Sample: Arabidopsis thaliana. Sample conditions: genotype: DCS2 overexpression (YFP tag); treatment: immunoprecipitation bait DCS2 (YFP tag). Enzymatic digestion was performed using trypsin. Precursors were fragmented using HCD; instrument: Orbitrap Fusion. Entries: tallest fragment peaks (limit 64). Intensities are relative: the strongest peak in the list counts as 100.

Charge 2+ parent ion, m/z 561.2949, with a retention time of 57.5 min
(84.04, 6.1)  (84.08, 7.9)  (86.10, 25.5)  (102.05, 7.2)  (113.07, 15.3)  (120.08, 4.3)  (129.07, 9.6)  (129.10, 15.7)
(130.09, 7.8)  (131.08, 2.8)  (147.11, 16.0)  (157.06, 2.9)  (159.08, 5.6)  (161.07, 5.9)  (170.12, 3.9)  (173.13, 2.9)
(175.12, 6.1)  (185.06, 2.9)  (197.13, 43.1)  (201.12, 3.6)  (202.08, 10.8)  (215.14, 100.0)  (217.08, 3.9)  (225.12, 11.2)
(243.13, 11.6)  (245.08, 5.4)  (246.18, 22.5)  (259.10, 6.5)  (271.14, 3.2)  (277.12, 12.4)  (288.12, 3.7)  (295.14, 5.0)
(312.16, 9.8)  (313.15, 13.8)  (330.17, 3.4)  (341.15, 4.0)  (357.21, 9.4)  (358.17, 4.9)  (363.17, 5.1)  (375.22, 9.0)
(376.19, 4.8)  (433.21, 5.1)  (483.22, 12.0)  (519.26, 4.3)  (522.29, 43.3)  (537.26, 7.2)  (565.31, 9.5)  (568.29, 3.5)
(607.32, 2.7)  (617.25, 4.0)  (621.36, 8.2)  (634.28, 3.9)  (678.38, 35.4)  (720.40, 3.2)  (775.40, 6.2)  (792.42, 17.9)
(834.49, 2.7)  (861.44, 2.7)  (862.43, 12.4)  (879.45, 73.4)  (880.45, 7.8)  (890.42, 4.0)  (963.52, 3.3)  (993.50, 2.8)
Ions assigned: 84.04: immonium E-H2O | 84.08: immonium K-NH3 | 86.10: immonium L/I | 102.05: a1 | 120.08: immonium F | 129.10: y1-H2O | 130.09: y1-NH3 | 147.11: y1 | 173.13: internal-IS-CO | 201.12: internal-IS | 202.08: internal-SN | 215.14: a2 | 225.12: b2-H2O | 243.13: b2 | 246.18: y2 | 259.10: internal-SNG | 271.14: internal-NGV | 277.12: internal-FE | 312.16: b3-H2O | 357.21: y3-H2O | 358.17: internal-SNGV | 375.22: y3 | 376.19: internal-VFE | 433.21: internal-GVFE | 483.22: b5-H2O | 522.29: y4 | 621.36: y5 | 678.38: y6 | 775.40: y7-NH3 | 792.42: y7 | 861.44: y8-H2O | 862.43: y8-NH3 | 879.45: y8
Top hit: EISNGVFEVK
Est. probability: 0.99
Calculated monoisotopic mass: 1120.5764 Da; Precursor error: -1.1 ppm; Backbone bonds with an ion: 8 of 9; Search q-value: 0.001; Peptide ends: one end was not made by the enzyme